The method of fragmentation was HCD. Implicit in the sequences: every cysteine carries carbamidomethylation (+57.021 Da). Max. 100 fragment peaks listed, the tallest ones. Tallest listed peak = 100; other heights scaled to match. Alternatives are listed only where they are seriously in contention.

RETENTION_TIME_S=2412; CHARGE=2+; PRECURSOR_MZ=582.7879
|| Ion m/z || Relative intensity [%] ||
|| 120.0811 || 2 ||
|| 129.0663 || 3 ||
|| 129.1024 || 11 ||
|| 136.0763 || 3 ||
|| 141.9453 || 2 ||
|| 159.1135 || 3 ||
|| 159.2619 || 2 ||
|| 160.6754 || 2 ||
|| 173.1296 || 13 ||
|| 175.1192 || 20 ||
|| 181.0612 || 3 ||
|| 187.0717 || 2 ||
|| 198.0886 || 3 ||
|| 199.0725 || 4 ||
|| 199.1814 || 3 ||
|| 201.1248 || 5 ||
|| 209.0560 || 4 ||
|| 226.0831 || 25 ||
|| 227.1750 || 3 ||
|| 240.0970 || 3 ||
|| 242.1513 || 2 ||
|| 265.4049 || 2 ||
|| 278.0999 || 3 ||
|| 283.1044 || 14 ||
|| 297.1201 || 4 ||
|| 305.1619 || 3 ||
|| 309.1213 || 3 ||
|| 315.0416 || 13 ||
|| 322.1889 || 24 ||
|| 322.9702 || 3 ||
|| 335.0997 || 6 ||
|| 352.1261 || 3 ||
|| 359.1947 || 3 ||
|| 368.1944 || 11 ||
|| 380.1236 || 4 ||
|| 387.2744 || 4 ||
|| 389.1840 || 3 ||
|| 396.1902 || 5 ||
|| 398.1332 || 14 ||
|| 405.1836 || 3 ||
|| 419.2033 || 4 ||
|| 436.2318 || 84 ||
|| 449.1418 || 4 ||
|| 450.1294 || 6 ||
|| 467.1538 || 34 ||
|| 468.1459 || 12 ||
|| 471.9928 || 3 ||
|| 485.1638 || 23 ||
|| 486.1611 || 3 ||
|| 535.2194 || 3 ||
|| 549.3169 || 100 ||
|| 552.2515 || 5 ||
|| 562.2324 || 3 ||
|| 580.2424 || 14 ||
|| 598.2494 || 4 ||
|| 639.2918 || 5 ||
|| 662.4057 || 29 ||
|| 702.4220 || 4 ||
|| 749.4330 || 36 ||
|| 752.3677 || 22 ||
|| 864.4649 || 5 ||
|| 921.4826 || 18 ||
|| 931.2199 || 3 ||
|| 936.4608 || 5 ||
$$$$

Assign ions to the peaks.
imm(F) 120.0811, int SL-CO 173.1296, y(1) 175.1192, int LI-CO 199.1814, int SL 201.1248, b(2)-H2O 226.0831, int LI 227.1750, b(3)-H2O 283.1044, y(2)-NH3 305.1619, y(2) 322.1889, b(4)-H2O 398.1332, y(3)-NH3 419.2033, y(3) 436.2318, b(5)-H2O 485.1638, y(4) 549.3169, b(6)-H2O 598.2494, y(5) 662.4057, y(6) 749.4330, y(7) 864.4649, y(8) 921.4826

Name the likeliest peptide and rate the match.
ENGDSLINFR, probability 0.99

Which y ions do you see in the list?
y1, y2, y3, y4, y5, y6, y7 and y8.